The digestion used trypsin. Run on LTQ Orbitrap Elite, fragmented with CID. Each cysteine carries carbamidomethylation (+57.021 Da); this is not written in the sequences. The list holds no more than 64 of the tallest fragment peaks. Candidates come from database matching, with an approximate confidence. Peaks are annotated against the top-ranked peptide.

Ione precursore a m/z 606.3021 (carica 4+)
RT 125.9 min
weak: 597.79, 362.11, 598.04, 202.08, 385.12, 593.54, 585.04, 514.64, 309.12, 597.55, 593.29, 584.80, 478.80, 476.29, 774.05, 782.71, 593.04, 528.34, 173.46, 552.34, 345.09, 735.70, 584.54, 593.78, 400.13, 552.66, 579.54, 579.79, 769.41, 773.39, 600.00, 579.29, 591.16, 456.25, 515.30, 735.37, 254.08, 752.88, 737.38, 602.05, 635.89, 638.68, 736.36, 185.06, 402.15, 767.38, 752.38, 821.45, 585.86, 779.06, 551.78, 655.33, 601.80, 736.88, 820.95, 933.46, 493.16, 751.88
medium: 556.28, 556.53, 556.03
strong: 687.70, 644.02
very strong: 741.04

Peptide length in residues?
A total of 20 residues.

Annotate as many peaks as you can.
y(8)^2 478.80, y(9)^2 +V 528.34, y(11)^2 +TN 635.89, y(12)^3 +R 476.29, y(13)^3 +D 514.64, y(16)^3 +DCL 644.02, y(17)^3 +M 687.70, y(18)^3 +C 741.04, y(18)^4 556.03, y(19)^3 +N 779.06, y(19)^4 584.54, b(2) +SN 202.08, b(3) +C 362.11, b(4) +M 493.16, b(2)-NH3 185.06, b(3)-NH3 345.09, b(5)-NH3 591.16, parent-H2O^4 601.80, parent-NH3^4 602.05, y(18)^4+i 556.28, y(18)^4+2i 556.53

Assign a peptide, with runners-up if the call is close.
SNCMDCLDRTNVIQSLLARR (99%)